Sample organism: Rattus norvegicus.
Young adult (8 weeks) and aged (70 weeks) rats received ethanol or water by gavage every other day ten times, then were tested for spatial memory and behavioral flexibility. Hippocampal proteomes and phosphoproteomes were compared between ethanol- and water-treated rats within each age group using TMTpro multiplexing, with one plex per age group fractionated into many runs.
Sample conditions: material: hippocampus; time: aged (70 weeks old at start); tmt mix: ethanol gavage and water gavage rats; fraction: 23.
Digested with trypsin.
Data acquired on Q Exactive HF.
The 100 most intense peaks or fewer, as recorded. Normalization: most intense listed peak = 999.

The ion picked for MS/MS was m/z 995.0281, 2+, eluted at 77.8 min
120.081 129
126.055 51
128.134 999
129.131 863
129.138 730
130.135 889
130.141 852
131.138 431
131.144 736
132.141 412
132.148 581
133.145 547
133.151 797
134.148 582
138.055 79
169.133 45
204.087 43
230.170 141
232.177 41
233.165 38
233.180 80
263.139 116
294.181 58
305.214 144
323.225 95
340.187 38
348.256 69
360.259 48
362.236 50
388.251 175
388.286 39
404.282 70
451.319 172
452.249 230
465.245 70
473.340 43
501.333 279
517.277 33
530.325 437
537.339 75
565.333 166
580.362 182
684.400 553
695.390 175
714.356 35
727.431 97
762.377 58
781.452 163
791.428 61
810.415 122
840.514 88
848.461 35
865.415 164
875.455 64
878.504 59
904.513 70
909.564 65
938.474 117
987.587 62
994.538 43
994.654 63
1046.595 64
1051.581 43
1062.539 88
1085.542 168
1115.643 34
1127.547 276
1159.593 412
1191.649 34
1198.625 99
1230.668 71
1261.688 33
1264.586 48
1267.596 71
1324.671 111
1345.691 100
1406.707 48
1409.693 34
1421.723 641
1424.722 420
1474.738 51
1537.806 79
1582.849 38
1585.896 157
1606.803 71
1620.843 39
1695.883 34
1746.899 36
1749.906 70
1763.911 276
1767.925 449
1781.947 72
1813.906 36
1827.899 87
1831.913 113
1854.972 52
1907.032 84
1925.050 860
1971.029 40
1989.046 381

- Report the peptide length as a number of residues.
  11 residues long.

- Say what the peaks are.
  451.32 y(1) +K[TMTpro]; 580.36 y(2) +E; 695.39 y(3) +D; 810.42 y(4) +D; 938.47 y(5) +Q; 1085.54 y(6) +F; 1198.63 y(7) +L; 1424.72 y(9) +PE; 1537.81 y(10) +L; 452.25 b(1) +[TMTpro]-M[Oxidation]; 565.33 b(2) +L; 791.43 b(4) +PE; 904.51 b(5) +L; 1051.58 b(6) +F; 1409.69 b(9) +QDD; 1406.71 y(9)-H2O; 501.33 b(2)-CH4SO; 727.43 b(4)-CH4SO; 840.51 b(5)-CH4SO; 987.59 b(6)-CH4SO; 1115.64 b(7)-CH4SO; 1230.67 b(8)-CH4SO; 1345.69 b(9)-CH4SO; 1474.74 b(10)-CH4SO; 537.34 a(2); 1989.05 prec; 340.19 internal-LPE; 120.08 Imm-F; 305.21 cleaved tag; 128.13 tag reporter; 129.13 tag reporter; 129.14 tag reporter; 130.14 tag reporter; 130.14 tag reporter; 131.14 tag reporter; 131.14 tag reporter; 132.14 tag reporter; 132.15 tag reporter; 133.15 tag reporter; 133.15 tag reporter; 134.15 tag reporter

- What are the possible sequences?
  [TMTpro]-M[Oxidation]LPELFQDDEK[TMTpro] (confidence 0.99)

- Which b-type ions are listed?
  b1, b2, b4, b5, b6 and b9.

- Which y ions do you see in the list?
  y1, y2, y3, y4, y5, y6, y7, y9 and y10.

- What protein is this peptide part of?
  Unconventional myosin-Va (Myo5a, Q9QYF3), residues 587 to 597.